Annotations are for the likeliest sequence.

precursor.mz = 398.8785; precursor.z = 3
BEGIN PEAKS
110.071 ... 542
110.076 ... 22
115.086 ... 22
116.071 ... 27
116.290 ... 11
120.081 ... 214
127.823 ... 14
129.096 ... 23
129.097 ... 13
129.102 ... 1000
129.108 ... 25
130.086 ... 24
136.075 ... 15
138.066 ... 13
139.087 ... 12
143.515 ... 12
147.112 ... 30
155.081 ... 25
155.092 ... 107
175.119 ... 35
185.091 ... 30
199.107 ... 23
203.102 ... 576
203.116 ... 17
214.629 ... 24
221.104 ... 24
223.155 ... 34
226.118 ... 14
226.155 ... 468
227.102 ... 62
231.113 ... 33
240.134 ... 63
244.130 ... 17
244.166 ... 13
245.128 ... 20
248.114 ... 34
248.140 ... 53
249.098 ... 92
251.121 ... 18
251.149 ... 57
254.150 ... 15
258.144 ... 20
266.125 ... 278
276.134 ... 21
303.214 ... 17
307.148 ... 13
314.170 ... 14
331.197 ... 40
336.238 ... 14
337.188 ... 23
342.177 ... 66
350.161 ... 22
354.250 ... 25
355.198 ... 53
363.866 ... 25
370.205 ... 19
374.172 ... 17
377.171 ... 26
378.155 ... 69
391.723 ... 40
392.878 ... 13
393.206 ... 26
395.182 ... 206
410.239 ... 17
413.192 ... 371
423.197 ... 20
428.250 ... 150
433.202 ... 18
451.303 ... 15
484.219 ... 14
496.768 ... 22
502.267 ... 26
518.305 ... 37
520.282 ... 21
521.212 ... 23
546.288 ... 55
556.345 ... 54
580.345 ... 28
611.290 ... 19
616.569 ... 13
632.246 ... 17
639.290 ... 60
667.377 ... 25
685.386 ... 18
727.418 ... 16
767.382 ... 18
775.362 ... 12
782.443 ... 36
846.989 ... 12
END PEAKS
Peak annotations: 110.071 [immonium H]; 120.081 [immonium F]; 185.091 [y2-H2O]; 199.107 [PE-CO internal]; 203.102 [y2]; 214.629 [y4²⁺]; 226.155 [KP internal]; 227.102 [PE internal]; 240.134 [EK-H2O internal]; 245.128 [FP internal]; 248.114 [b2-H2O]; 248.140 [QF-CO internal]; 249.098 [b2-NH3]; 258.144 [EK internal]; 266.125 [b2]; 276.134 [QF internal]; 314.170 [y3-NH3]; 331.197 [y3]; 337.188 [PEK-H2O internal]; 354.250 [KPK internal]; 355.198 [PEK internal]; 374.172 [FPE internal]; 391.723 [y7²⁺]; 392.878 [p-H2O³⁺]; 393.206 [p-NH3³⁺]; 395.182 [b3-H2O]; 410.239 [y4-H2O]; 413.192 [b3]; 428.250 [y4]; 451.303 [KPKP internal]; 496.768 [b8²⁺]; 502.267 [FPEK internal]; 520.282 [y9-H2O²⁺]; 556.345 [y5]; 580.345 [PEKPK internal]; 611.290 [a5]; 639.290 [b5]; 667.377 [y6-H2O]; 685.386 [y6]; 767.382 [b6]; 782.443 [y7]
Match: HQFPEKPKPS, probability 99%
PTMs: none; Chemical formula: C55H83N15O15; Intensity explained: 64%; Bonds covered: 7 of 9; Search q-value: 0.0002; Observed mass: 1193.614 Da; Cleavage: one end was not made by the enzyme

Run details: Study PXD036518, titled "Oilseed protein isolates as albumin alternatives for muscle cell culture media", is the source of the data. The study tests bulk oilseed protein isolates from rapeseed, cottonseed and soybean as cheap replacements for recombinant albumin in serum-free media for bovine muscle stem cells. The isolates were characterized by shotgun proteomics to relate their protein composition to their function in culture. Protease: trypsin. The peptide ions were fragmented by HCD; the mass spectrometer was Orbitrap Exploris 480.